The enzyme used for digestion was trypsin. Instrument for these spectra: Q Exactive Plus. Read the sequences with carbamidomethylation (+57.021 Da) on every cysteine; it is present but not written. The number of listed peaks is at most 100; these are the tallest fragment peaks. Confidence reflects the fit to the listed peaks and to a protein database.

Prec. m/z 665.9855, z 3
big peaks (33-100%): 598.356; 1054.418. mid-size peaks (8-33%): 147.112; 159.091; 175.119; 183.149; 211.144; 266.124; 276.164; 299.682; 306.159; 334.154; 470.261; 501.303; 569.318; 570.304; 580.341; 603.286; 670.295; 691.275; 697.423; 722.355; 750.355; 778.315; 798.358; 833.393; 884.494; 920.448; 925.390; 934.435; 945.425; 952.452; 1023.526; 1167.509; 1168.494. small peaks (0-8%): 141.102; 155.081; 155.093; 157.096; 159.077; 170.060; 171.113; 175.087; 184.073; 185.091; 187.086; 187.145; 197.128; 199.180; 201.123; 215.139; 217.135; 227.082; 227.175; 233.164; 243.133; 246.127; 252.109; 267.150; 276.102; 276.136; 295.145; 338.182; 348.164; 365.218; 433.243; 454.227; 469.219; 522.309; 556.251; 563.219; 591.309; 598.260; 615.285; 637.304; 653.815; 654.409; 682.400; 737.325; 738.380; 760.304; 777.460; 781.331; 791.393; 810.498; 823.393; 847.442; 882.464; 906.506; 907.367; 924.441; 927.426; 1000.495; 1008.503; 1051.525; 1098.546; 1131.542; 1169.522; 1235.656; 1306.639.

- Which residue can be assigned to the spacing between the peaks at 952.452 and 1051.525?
  The residue matching the gap of 99.073 is valine (V), residue mass 99.068.

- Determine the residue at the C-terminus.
  The residue is arginine (R).

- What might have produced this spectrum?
  DARPYFTTVFQNSMYR [very high, 99%]

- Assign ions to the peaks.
  159.08: a2 | 175.12: y1 | 338.18: y2 | 469.22: y3 | 556.25: y4 | 603.29: b5 | 615.29: y10-NH3++ | 670.30: y5 | 722.36: a6 | 750.36: b6 | 781.33: y6-NH3 | 798.36: y6 | 833.39: b7-H2O | 927.43: y7-H2O | 934.44: b8-H2O | 945.43: y7 | 952.45: b8 | 1023.53: a9 | 1051.53: b9

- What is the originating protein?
  Dpy-19 like 2 (DPY19L2, A0AC11DVV0), residues 753 to 768.

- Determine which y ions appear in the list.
  y1, y2, y3, y4, y5, y6 and y7.